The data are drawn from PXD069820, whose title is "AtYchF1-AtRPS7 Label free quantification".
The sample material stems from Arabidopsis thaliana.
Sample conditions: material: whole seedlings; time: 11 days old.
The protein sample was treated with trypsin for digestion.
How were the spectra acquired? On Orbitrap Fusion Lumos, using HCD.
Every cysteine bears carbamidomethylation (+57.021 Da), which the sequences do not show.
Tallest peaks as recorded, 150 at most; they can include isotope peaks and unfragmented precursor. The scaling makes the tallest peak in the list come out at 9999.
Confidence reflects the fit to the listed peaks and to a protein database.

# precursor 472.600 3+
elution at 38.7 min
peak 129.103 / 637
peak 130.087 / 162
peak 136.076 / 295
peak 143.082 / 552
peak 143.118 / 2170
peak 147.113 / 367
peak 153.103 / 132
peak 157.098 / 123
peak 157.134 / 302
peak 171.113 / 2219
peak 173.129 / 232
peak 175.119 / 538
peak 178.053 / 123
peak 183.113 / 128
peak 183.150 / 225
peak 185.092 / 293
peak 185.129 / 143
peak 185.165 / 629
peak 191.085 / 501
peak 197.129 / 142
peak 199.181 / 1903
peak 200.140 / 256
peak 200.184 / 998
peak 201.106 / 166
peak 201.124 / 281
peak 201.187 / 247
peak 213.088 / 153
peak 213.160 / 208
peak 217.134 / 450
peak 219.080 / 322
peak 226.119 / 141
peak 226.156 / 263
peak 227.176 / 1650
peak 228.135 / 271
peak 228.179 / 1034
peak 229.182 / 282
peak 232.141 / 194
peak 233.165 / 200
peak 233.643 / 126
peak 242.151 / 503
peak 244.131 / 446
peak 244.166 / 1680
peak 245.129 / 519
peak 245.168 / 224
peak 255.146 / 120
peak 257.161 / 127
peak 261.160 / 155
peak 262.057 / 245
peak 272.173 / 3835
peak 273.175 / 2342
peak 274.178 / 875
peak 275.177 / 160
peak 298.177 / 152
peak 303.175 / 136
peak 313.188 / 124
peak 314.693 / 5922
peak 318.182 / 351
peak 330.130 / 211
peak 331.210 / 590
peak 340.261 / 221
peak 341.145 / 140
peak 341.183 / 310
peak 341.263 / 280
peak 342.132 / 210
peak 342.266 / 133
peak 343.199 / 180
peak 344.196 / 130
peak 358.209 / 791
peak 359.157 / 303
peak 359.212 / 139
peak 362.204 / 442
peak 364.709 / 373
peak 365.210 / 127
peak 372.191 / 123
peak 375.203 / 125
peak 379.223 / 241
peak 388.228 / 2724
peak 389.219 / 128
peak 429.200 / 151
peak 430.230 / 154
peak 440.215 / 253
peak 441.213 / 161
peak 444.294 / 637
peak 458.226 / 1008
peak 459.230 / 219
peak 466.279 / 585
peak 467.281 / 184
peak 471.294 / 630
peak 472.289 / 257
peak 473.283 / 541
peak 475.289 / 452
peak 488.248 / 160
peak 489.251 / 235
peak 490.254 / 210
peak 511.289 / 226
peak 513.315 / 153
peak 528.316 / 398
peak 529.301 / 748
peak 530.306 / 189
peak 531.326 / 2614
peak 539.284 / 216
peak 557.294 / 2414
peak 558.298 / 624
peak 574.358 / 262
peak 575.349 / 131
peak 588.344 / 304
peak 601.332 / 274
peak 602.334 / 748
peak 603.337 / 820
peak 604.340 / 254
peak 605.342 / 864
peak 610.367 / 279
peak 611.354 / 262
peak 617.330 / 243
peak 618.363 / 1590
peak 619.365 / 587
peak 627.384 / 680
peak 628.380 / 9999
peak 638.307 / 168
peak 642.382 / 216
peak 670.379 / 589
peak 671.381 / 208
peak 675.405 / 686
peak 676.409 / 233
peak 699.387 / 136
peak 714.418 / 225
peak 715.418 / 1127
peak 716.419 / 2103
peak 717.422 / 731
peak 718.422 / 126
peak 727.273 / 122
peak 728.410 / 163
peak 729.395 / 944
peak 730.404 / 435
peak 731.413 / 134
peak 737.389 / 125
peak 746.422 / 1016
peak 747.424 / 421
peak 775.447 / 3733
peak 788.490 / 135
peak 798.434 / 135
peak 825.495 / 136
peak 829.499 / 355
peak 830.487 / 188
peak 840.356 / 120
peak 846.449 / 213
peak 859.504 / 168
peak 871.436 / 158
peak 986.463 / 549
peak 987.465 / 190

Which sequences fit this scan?
* KDDVVIQFINPK - confident

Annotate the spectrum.
  557.294 b_5
  244.166 y_2
  618.363 y_5
  746.422 y_6
  458.226 b_4
  729.395 y_6-17
  358.209 y_3
  529.301 a_5
  129.103 y_1-18
  558.298 b_5 iso1
  670.379 b_6
  619.365 y_5 iso1
  244.131 b_2
  730.404 y_6-17 iso1
  747.424 y_6 iso1
  147.113 y_1
  341.183 y_3-17
  359.157 b_3
  601.332 y_5-17
  226.156 y_2-18
  440.215 b_4-18
  245.168 y_2 iso1
  459.230 b_4 iso1
  642.382 a_6
  539.284 b_5-18
  342.132 b_3-17
  671.381 b_6 iso1
  530.306 a_5 iso1
  859.504 y_7
  130.087 y_1-17
  430.230 a_4
  226.119 b_2-18
  341.145 b_3-18
  359.212 y_3 iso1
  798.434 b_7
  731.413 y_6-17 iso2

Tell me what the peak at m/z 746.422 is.
It is y_6 at m/z 746.422: the last 6 residues (QFINPK), charge 1+.

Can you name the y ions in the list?
y1, y2, y3, y5, y6 and y7.